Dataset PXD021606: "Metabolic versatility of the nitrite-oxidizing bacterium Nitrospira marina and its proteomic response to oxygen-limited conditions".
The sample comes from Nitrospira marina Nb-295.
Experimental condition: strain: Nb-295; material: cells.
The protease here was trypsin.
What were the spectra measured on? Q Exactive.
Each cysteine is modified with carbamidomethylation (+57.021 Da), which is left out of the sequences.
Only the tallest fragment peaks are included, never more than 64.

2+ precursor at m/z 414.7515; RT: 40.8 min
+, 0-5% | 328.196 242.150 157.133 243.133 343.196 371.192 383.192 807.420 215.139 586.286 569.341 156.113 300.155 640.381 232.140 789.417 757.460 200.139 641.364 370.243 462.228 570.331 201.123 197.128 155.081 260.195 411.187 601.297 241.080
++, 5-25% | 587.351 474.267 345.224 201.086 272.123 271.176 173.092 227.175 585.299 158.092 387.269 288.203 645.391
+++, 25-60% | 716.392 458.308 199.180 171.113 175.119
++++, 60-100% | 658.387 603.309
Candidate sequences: unknown
Measured neutral mass: 827.488 Da